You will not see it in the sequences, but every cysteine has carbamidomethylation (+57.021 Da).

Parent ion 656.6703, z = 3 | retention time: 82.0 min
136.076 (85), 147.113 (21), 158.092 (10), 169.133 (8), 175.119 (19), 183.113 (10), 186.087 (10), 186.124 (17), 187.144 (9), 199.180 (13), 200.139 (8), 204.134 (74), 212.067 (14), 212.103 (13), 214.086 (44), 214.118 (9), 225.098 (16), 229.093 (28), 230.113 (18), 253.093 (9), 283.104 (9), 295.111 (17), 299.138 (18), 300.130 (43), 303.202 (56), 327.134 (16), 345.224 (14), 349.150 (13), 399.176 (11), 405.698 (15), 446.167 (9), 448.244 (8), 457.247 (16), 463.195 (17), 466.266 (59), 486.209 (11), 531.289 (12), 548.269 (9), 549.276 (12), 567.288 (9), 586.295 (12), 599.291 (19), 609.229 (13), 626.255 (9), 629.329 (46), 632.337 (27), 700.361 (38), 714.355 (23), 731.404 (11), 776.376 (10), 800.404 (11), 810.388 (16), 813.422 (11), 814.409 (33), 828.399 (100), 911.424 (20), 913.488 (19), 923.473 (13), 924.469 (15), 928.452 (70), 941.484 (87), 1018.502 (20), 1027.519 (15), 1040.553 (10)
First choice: GATLSHFNIVNNAYYVGK
Estimated confidence: very strong
Mods: none
Molecular formula: C90H134N24O26
Theoretical neutral mass: 1966.9901 Da
Protein: Medium-chain acyl-CoA ligase ACSF2, mitochondrial (acsf2, A0A8C4DG55)
Residues: 268-285
Organism: Dicentrarchus labrax
Neutral mass: 1966.989 Da
Labelled peaks:
136.076 85 Y immonium
147.113 21 y1
158.092 10 NA-CO internal
169.133 8 n/a
175.119 19 n/a
183.113 10 n/a
186.087 10 NA internal
186.124 17 y2-H2O
187.144 9 n/a
199.180 13 n/a
200.139 8 n/a
204.134 74 y2
212.067 14 n/a
212.103 13 b3-H2O
214.086 44 n/a
214.118 9 VN internal
225.098 16 SH internal
229.093 28 NN internal
230.113 18 b3
253.093 9 n/a
283.104 9 n/a
295.111 17 n/a
299.138 18 YY-CO internal
300.130 43 NNA internal
303.202 56 y3
327.134 16 YY internal
345.224 14 n/a
349.150 13 NAY internal
399.176 11 HFN internal
405.698 15 b8-H2O++
446.167 9 n/a
448.244 8 n/a
457.247 16 n/a
463.195 17 NNAY internal
466.266 59 y4
486.209 11 SHFN internal
531.289 12 n/a
548.269 9 n/a
549.276 12 b6-H2O
567.288 9 b6
586.295 12 n/a
599.291 19 n/a
609.229 13 n/a
626.255 9 n/a
629.329 46 y5
632.337 27 n/a
700.361 38 y6
714.355 23 b7
731.404 11 n/a
776.376 10 n/a
800.404 11 a8
810.388 16 b8-H2O
813.422 11 n/a
814.409 33 y7
828.399 100 b8
911.424 20 y8-NH3
913.488 19 a9
923.473 13 b9-H2O
924.469 15 b9-H2O M+1
928.452 70 y8
941.484 87 b9
1018.502 20 n/a
1027.519 15 y9
1040.553 10 b10

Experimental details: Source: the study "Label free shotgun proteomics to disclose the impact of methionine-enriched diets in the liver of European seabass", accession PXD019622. The sample was prepared from Dicentrarchus labrax. Digestion: trypsin. The data come from Q Exactive.